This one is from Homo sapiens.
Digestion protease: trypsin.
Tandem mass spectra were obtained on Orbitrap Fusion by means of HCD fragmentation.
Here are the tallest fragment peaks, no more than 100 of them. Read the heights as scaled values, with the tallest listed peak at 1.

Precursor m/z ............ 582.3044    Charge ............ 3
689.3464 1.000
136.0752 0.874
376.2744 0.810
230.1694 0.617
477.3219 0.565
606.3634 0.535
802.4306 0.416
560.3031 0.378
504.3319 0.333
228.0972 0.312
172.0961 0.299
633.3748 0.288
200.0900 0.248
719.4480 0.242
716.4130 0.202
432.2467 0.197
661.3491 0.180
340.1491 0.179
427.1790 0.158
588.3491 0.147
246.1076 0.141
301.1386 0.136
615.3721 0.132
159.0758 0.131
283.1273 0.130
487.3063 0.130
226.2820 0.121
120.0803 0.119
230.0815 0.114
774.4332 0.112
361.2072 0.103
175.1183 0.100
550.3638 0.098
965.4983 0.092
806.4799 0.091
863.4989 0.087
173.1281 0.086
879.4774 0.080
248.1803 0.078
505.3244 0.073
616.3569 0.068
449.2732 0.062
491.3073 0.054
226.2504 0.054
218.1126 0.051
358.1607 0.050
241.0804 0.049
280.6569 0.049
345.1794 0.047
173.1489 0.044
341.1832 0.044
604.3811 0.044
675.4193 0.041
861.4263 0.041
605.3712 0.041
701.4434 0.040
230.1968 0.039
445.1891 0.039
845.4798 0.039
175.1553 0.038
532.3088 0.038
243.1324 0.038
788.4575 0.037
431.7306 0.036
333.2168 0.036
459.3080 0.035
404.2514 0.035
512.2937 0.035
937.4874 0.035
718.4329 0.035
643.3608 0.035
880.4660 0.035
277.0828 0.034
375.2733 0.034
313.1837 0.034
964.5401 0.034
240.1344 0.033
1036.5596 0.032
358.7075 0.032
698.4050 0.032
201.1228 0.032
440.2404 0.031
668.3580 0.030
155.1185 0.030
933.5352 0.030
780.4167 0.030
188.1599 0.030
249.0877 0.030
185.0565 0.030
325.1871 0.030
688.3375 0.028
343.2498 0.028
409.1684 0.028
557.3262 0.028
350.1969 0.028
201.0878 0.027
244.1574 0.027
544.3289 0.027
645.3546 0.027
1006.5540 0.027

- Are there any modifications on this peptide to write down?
  Yes. The peptide carries the following: a TMT 6/10/11-plex tag on the N-terminus, oxidation on M7 and a TMT 6/10/11-plex tag on K10.

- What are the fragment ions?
  689.3464 [b4], 136.0752 [imm(Y)], 376.2744 [y1], 230.1694 [tag ion], 802.4306 [b5], 560.3031 [b3], 504.3319 [y2], 633.3748 [y3], 716.4130 [y4-CH4SO], 432.2467 [b2], 661.3491 [a4], 487.3063 [y2-NH3], 774.4332 [a5], 361.2072 [b1], 965.4983 [b6], 879.4774 [y5-CH4SO], 532.3088 [a3], 243.1324 [int EL], 333.2168 [a1], 404.2514 [a2], 277.0828 [int M(+15.99)E], 780.4167 [y4], 249.0877 [int M(+15.99)E-CO], 244.1574 [y2-NH3(2+)]

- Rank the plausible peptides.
  (+229.16)-MAQELYM(+15.99)EQK(+229.16), 99%

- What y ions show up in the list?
  y1, y2, y3 and y4.